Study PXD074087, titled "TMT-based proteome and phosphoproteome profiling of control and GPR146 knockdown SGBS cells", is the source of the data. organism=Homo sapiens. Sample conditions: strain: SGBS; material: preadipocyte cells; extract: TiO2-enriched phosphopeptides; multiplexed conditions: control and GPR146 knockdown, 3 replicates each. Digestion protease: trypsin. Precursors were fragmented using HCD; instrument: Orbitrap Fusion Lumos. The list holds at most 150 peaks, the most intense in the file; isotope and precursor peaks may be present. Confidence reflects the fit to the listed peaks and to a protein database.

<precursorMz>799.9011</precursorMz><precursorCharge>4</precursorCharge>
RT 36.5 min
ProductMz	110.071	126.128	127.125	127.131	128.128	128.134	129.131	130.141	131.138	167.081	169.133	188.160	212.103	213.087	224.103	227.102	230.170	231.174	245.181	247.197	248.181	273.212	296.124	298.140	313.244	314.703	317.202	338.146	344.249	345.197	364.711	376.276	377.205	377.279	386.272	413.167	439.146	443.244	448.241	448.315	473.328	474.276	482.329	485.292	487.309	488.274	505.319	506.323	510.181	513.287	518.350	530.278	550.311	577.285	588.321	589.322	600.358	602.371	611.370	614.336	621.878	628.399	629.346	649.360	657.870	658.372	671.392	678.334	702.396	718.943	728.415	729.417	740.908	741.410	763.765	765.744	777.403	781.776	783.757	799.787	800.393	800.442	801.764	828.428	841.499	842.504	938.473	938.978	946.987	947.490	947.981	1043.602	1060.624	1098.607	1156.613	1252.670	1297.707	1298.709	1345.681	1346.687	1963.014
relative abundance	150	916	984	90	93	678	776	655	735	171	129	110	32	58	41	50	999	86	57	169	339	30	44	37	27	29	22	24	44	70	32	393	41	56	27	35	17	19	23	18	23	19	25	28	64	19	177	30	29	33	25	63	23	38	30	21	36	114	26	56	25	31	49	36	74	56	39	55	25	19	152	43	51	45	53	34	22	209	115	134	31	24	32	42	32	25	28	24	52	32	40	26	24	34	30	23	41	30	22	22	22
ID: [TMT6plex]-RLEQTSVRDPS[Phospho]PEADAPVLGS[Phospho]PEK[TMT6plex] [very strong]
Molecular formula: C125[13C]8H222N34[15N]2O50P2
Calculated monoisotopic mass: 3195.5620 Da
Cleavages seen: 8 of 23
Protein match: Protein CASC3 (CASC3, O15234)
Residues: 353-376
Species: Homo sapiens
Labelled peaks: y1 +K[TMT6plex] = 376.276 | y2 +E = 505.319 | y3 +P = 602.371 | b1 +[TMT6plex]-R = 386.272 | b3 +LE = 628.399 | b3^2+ = 314.703 | b7 = 1043.602 | b8^2+ +R = 600.358 | b9^2+ +D = 657.870 | y2-H2O = 487.309 | y4-H3PO4 = 671.392 | y5-H3PO4 = 728.415 | y5-H3PO4^2+ = 364.711 | y6-H3PO4 = 841.499 | b2-NH3 = 482.329 | b3-NH3 = 611.370 | b9-NH3 = 1297.707 | b9-NH3^2+ = 649.360 | b11-H3PO4^2+ = 740.908 | b15-H3PO4^2+ = 946.987 | PEA internal = 298.140 | PEAD internal = 413.167 | whole tag = 230.170 | reporter ion = 126.128 | reporter ion = 127.125 | reporter ion = 127.131 | reporter ion = 128.128 | reporter ion = 128.134 | reporter ion = 129.131 | reporter ion = 130.141 | reporter ion = 131.138 | whole tag iso1 = 231.174 | y1 iso1 = 377.279 | y2 iso1 = 506.323 | b9^2+ iso1 = 658.372 | y5-H3PO4 iso1 = 729.417 | b11-H3PO4^2+ iso1 = 741.410 | y6-H3PO4 iso1 = 842.504 | b15-H3PO4^2+ iso1 = 947.490 | b9-NH3 iso1 = 1298.709